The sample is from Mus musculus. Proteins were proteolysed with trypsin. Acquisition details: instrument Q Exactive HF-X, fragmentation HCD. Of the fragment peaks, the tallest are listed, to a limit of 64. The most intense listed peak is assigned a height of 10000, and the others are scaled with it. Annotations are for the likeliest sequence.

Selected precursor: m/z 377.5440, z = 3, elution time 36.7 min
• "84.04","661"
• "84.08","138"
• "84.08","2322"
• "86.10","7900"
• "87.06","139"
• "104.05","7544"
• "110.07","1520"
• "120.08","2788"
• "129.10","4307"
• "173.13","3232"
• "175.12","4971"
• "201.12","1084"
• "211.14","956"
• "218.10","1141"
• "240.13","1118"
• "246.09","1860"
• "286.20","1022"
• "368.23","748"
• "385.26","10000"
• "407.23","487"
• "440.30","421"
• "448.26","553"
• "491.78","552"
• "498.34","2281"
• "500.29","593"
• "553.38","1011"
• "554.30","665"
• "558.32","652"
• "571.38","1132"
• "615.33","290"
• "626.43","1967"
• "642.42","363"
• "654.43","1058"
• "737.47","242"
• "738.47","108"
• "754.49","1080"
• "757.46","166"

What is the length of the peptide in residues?
Length: 9 residues.

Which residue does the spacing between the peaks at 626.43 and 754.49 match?
The gap equals 128.06 and corresponds to glutamine (Q), which has a residue mass of 128.06.

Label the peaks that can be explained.
175.12 [y1+ +R] | 385.26 [y3+ +PL] | 498.34 [y4+ +L] | 626.43 [y5+ +K] | 754.49 [y6+ +Q] | 500.29 [y8++ +NM] | 246.09 [b2+ +MN] | 368.23 [y3-NH3+] | 491.78 [y8-NH3++] | 218.10 [a2+] | 211.14 [internal LP] | 84.04 [immonium Q-NH3] | 84.08 [immonium K-NH3] | 86.10 [immonium L/I] | 87.06 [immonium N] | 104.05 [immonium M]

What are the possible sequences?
{"MNMQKLPLR": 0.99}

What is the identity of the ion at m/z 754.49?
m/z 754.49 corresponds to y6+, i.e. the last 6 residues (QKLPLR), charge 1+.